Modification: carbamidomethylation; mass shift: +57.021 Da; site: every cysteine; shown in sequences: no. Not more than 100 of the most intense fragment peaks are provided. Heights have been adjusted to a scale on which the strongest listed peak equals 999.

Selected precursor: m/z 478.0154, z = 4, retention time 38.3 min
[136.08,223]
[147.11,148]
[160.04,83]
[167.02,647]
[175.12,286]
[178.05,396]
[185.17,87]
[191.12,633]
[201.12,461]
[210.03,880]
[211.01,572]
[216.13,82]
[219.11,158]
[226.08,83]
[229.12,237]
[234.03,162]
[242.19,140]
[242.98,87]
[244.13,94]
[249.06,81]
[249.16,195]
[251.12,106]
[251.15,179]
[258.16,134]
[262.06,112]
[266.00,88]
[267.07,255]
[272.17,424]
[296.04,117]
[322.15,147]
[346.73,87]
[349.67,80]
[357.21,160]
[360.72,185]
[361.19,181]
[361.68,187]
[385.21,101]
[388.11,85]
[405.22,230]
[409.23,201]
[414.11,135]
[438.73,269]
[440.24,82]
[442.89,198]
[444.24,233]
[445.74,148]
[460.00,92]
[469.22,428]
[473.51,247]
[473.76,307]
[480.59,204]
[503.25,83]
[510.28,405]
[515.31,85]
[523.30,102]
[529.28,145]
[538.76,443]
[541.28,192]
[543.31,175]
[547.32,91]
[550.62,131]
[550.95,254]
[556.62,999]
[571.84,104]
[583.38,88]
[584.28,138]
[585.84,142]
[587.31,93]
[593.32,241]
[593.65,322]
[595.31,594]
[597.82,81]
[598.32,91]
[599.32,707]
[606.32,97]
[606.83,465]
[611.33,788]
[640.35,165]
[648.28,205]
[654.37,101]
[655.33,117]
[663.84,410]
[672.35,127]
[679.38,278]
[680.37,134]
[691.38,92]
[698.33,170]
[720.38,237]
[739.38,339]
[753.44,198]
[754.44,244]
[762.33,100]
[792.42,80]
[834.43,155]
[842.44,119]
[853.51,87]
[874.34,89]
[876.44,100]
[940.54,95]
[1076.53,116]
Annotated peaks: 175.12 y1 +R, 272.17 y2 +P, 409.23 y3 +H, 510.28 y4 +T, 611.33 y5 +T, 739.38 y6 +Q, 876.44 y7 +H, 438.73 y7²⁺, 503.25 y8²⁺ +E, 1076.53 y9 +A, 538.76 y9²⁺, 595.31 y10²⁺ +L, 663.84 y11²⁺ +H, 442.89 y11³⁺, 720.38 y12²⁺ +L, 480.59 y12³⁺, 834.43 y14²⁺ +DI, 556.62 y14³⁺, 599.32 y15³⁺ +K, 242.19 b2 +LK, 357.21 b3 +D, 583.38 b5 +IL, 360.72 b6²⁺ +H, 585.84 b10²⁺, 593.32 y5-H2O, 361.19 y6-H2O²⁺, 361.68 y6-NH3²⁺, 655.33 y11-NH3²⁺, 691.38 b12-H2O²⁺, 473.51 prec-H2O⁴⁺, 473.76 prec-NH3⁴⁺, 201.12 DI-CO internal, 216.13 KD-CO internal, 229.12 DI internal, 244.13 KD internal, 251.15 LH internal
Shortlist:
1) LKDILHLAEHQTTHPR 0.99
PTMs: none
Matched intensity: 46%
Bond coverage: 15 of 15
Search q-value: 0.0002
Protein's organism: Homo sapiens
Neutral mass: 1908.032 Da
Order taken from the database: none

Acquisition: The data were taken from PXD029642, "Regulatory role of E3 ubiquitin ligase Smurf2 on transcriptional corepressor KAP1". The sample originates from Homo sapiens. Sample conditions: strain: HEK293T; material: cells; genotype: FLAG-KAP1 overexpression. The proteins had been digested by trypsin. Acquisition: HCD on Q Exactive.